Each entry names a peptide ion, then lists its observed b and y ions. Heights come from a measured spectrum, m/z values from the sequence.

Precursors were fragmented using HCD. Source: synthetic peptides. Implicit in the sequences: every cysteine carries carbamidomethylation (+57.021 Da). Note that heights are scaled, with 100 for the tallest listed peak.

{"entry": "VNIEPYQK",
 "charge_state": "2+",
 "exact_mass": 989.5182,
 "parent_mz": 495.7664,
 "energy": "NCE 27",
 "mz": [147.113,214.119,275.171,327.203,438.235,446.232,456.245,535.287,664.330,777.414,891.457],
 "abundance": [5.0,67.0,7.0,10.0,5.0,3.0,4.0,100.0,38.0,65.0,32.0],
 "label": ["y_1","b_2","y_2","b_3","y_3","y_7++","b_4","y_4","y_5","y_6","y_7"]}

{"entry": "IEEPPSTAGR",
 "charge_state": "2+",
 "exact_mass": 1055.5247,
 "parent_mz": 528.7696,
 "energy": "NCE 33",
 "mz": [175.119,232.140,243.134,294.659,303.178,343.185,372.177,404.225,491.257,588.310,685.363,814.405,943.448],
 "abundance": [4.0,3.0,47.0,23.0,7.0,100.0,7.0,5.0,9.0,38.0,87.0,32.0,12.0],
 "label": ["y_1","y_2","b_2","y_6++","y_3","y_7++","b_3","y_4","y_5","y_6","y_7","y_8","y_9"]}

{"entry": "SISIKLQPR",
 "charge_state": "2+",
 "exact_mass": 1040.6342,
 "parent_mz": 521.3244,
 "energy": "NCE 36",
 "mz": [175.119,201.123,272.172,288.155,321.208,321.713,377.750,400.230,401.239,421.266,477.808,513.314,641.409,642.419,754.493,841.525],
 "abundance": [6.0,32.0,15.0,20.0,18.0,4.0,4.0,13.0,3.0,23.0,4.0,57.0,72.0,20.0,20.0,100.0],
 "label": ["y_1","b_2","y_2","b_3","y_5++","b_6++","y_6++","y_3","b_4","y_7++","y_8++","y_4","y_5","b_6","y_6","y_7"]}

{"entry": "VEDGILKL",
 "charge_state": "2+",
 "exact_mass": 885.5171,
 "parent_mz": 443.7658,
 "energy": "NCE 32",
 "mz": [132.102,229.118,260.197,373.281,543.386,658.413,787.456],
 "abundance": [37.8,54.1,63.5,32.4,20.3,100.0,56.7],
 "label": ["y_1","b_2","y_2","y_3","y_5","y_6","y_7"]}

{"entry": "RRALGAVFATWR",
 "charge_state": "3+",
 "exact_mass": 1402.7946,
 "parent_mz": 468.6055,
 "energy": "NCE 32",
 "mz": [157.108,175.119,192.627,249.169,267.145,277.680,313.198,340.679,361.198,362.732,436.267,462.246,471.785,522.309,533.283,554.352,615.349,624.354,625.389,680.352,724.458,779.420,850.457,907.478,1020.562,1091.600],
 "abundance": [10.0,69.0,8.0,6.0,2.0,11.0,23.0,5.0,15.0,26.0,37.0,46.0,48.0,46.0,73.0,3.0,9.0,14.0,8.0,100.0,7.0,15.0,4.0,7.0,5.0,3.0],
 "label": ["b_2++","y_1","b_3++","b_4++","y_4++","b_5++","b_6++","y_5++","y_2","b_7++","b_8++","y_3","b_9++","b_10++","y_4","b_5","b_11++","y_11++","b_6","y_5","b_7","y_6","y_7","y_8","y_9","y_10"]}

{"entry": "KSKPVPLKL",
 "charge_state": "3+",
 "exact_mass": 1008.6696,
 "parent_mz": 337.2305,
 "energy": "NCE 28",
 "mz": [132.102,216.134,235.670,260.197,270.679,319.205,333.731,344.229,373.281,375.747,441.282,470.334,540.350,569.402,666.455,750.487],
 "abundance": [11.8,19.7,47.4,93.4,3.9,2.6,2.6,15.8,22.4,2.6,6.6,100.0,6.6,2.6,6.6,3.9],
 "label": ["y_1","b_2","y_4++","y_2","b_5++","b_6++","y_6++","b_3","y_3","b_7++","b_4","y_4","b_5","y_5","y_6","b_7"]}

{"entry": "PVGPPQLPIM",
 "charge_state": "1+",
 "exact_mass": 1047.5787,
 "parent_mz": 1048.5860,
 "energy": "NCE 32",
 "mz": [254.150,351.203,360.195,448.255,473.279,576.314,689.398,698.391,786.451,795.443,852.465,899.535],
 "abundance": [5.0,14.0,12.0,11.0,10.0,42.0,100.0,8.0,4.0,49.0,13.0,8.0],
 "label": ["b_3","b_4","y_3","b_5","y_4","b_6","b_7","y_6","b_8","y_7","y_8","b_9"]}